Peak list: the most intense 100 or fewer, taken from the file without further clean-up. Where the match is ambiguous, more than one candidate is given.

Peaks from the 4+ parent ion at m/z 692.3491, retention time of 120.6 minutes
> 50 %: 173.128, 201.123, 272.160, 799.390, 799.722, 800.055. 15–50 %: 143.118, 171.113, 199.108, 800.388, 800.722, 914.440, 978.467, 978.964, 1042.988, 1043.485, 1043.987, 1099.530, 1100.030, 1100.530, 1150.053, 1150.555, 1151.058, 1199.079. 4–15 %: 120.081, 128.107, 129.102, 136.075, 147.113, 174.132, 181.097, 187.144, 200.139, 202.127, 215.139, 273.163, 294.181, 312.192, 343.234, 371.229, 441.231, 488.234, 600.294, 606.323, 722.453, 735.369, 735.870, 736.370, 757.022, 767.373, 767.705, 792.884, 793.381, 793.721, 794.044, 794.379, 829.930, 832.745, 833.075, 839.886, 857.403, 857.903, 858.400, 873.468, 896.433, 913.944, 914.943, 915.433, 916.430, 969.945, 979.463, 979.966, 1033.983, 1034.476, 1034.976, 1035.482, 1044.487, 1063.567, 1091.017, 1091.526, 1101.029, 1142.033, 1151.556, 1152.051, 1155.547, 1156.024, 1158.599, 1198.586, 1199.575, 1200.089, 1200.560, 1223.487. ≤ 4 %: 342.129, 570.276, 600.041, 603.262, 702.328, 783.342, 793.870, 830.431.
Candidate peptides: {"SLAVPTIEELEDEEERNHRQMIK": "firm, 99%"}
Modified residues: none | Calculated mass: 2765.3654 Da | Matched intensity: 85% | Bond coverage: 13 of 22 | Protein match: U3 small nucleolar RNA-associated protein 14 homolog A (UTP14A, Q9BVJ6) | Species: Homo sapiens | Order not shown by the fragments: S1-L2, E15-I22
Peak identities: 799.722 = y19+++ M+1; 173.128 = a2+; 800.055 = y19+++ M+2; 272.160 = b3+; 201.123 = b2+; 799.390 = y19+++; 800.388 = y19+++ M+3; 1043.485 = y16++ M+1; 1100.030 = y17++ M+1; 1100.530 = y17++ M+2; 1099.530 = y17++; 1043.987 = y16++ M+2; 1042.988 = y16++; 171.113 = internal AV; 199.108 = internal PT; 1150.555 = y18++ M+1; 1150.053 = y18++; 978.964 = y15++ M+1; 143.118 = internal AV-CO; 1199.079 = y19++ M+1; 1151.058 = y18++ M+2; 978.467 = y15++; 914.440 = y14++ M+1; 1199.575 = y19++ M+2; 181.097 = internal PT-H2O; 913.944 = y14++; 1198.586 = y19++; 979.463 = y15++ M+2; 1101.029 = y17++ M+3; 1044.487 = y16++ M+3; 735.870 = y11++ M+1; 129.102 = y1-H2O+; 1151.556 = y18++ M+3; 1034.476 = y16-NH3++; 793.381 = y12++ M+1; 735.369 = y11++; 273.163 = b3+ M+1; 914.943 = y14++ M+2; 857.403 = y13++; 857.903 = y13++ M+1; 294.181 = internal PTI-H2O; 202.127 = b2+ M+1; 343.234 = a4+; 792.884 = y12++; 1034.976 = y16-NH3++ M+1; 174.132 = a2+ M+1; 1035.482 = y16-NH3++ M+2; 1091.526 = y17-NH3++ M+1; 441.231 = internal PTIE; 187.144 = internal TI-CO; 147.113 = y1+; 371.229 = b4+; 979.966 = y15++ M+3; 1033.983 = y16-H2O++; 969.945 = y15-NH3++; 858.400 = y13++ M+2; 1091.017 = y17-NH3++; 215.139 = internal TI; 312.192 = internal PTI; 736.370 = y11++ M+2; 606.323 = y9++; 570.276 = internal PTIEE

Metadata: The sample was taken from Homo sapiens. Conditions of this sample: method: Q Exactive, LC-MS/MS. Cleavage enzyme: trypsin. Ions fragmented via HCD.